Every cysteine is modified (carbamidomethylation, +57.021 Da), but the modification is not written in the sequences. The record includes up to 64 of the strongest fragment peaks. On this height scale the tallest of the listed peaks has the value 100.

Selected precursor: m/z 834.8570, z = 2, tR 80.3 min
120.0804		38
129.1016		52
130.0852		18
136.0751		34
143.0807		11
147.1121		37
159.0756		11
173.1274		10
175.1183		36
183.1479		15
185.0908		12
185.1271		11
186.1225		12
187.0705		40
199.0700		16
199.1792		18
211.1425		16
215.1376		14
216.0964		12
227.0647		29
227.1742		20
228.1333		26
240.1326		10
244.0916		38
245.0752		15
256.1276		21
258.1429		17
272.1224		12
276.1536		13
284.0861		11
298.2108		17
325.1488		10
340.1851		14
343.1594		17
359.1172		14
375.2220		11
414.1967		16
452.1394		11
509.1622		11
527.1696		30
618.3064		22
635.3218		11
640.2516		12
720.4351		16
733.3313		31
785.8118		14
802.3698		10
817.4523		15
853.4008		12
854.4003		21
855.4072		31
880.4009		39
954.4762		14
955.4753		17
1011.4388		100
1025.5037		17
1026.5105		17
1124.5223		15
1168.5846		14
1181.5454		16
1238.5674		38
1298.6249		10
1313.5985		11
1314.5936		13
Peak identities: 147.1121 y1 +K | 276.1536 y2 +E | 375.2220 y3 +V | 618.3064 y5 +NE | 733.3313 y6 +D | 880.4009 y7 +F | 1011.4388 y8 +M | 1124.5223 y9 +I | 1181.5454 y10 +G | 1238.5674 y11 +G | 245.0752 b2 +ED | 129.1016 y1-H2O | 130.0852 y1-NH3 | 258.1429 y2-H2O | 227.0647 b2-H2O | 284.0861 b3-H2O | 527.1696 b6-H2O | 640.2516 b7-H2O | 228.1333 int. GGI | 244.0916 int. GEG | 325.1488 int. NEV-H2O | 343.1594 int. NEV | 359.1172 int. DNE | 120.0804 imm. F
Match: EDGEGGIMFDNEVEK
Confidence: secure
Chemical formula: C69H105N17O29S; Monoisotopic mass: 1667.6985 Da; Source protein: Pre-mRNA-splicing factor ATP-dependent RNA helicase PRP16 (DHX38, A0A671XNM7); Location: 328-342; Organism: Sparus aurata; Stretches of unproven order: E1-D2, G3-E4, N11-E12

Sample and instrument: The analysed material came from Sparus aurata. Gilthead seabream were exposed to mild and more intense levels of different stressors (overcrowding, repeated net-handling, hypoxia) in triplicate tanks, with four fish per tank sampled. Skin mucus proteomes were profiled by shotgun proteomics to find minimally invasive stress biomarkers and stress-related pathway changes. The sample: material: skin mucus; treatment: hypoxia. Proteins were subjected to digestion with trypsin. Which instrument? Q Exactive.